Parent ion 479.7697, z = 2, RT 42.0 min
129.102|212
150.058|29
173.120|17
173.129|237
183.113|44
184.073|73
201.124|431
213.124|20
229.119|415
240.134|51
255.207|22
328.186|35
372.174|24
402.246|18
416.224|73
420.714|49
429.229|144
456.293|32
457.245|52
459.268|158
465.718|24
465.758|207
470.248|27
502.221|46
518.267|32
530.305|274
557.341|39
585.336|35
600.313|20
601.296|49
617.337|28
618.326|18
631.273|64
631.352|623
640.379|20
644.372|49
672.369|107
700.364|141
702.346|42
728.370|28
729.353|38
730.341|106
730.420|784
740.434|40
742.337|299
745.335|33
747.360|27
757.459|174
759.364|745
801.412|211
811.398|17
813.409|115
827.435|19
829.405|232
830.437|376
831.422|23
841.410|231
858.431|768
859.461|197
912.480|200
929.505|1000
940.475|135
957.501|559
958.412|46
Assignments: 402.246 y3 +NRL, 459.268 y4 +G, 530.305 y5 +A, 631.352 y6 +T, 730.420 y7 +V, 859.461 y8 +E, 229.119 b2 +VE, 328.186 b3 +V, 827.435 b8, 201.124 a2
Ranked matches:
1. VEVTAGNRL: secure
Formula: C40H71N13O14 | Calculated mass: 957.5243 Da | Precursor mass error: +0.5 ppm | Cleavages seen: 7 of 8 | Taxon: Homo sapiens | Precursor neutral mass: 957.525 Da | Order not fixed by the main ion series: N7-R8

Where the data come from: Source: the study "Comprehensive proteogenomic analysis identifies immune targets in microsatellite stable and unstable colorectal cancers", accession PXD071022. Sample origin: Homo sapiens. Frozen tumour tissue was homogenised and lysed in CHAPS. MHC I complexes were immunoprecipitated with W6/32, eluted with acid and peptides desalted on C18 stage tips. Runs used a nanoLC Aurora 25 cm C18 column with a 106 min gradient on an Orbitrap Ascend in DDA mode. Recorded for this sample: material: primary tumor tissue (colon); clinical group: colorectal adenocarcinoma; extract: HLA class I peptides (W6/32 immunoprecipitation). No protease was used to prepare these peptides. Instrument | Orbitrap Ascend.